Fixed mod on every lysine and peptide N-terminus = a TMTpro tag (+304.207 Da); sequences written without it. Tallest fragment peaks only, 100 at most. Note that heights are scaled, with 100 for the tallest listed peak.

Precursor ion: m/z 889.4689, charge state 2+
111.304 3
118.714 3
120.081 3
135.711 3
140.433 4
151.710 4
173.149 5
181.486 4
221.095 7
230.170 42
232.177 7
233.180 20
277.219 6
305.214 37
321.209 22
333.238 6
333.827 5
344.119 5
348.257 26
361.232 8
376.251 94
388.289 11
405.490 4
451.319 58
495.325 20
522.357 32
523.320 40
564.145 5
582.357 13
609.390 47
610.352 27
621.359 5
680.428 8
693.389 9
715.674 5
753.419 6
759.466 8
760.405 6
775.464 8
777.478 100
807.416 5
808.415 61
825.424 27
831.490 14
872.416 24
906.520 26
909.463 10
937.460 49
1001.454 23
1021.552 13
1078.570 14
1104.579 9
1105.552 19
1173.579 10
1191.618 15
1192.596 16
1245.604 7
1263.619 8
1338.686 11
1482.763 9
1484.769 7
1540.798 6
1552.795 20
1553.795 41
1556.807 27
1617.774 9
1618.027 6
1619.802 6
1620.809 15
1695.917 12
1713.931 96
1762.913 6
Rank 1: AFSM(ox)DEPASAK 0.99
Calculated mass: 1776.9213 Da; Precursor error: +1.1 ppm; From protein: G-protein coupled receptor family C group 5 member C (Gprc5c, Q8K3J9); Residues: 341-351; Species: Mus musculus; Order not fixed by the main ion series: none
Fragment annotation: 777.478 = y5; 376.251 = b1; 808.415 = b5-CH4SO; 451.319 = y1; 937.460 = b6-CH4SO; 609.390 = y3; 523.320 = b2; 305.214 = tag ion; 522.357 = y2; 610.352 = b3; 906.520 = y6; 348.257 = a1; 872.416 = b5; 1001.454 = b6; 495.325 = a2; 1105.552 = b8-CH4SO; 1191.618 = y9-CH4SO; 1021.552 = y7; 582.357 = a3; 1338.686 = y10-CH4SO; 1104.579 = y8-CH4SO; 693.389 = b4-CH4SO; 1263.619 = b10-CH4SO; 680.428 = y4; 759.466 = y5-H2O; 120.081 = F immonium

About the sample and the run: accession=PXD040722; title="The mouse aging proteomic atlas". The sample was sourced from Mus musculus. Sample conditions: strain: C57BL/6J; genotype: wild type; mixed in run: ages 6, 15, 24 and 30 months. Digest: trypsin. Instrument of acquisition: Orbitrap Fusion Lumos.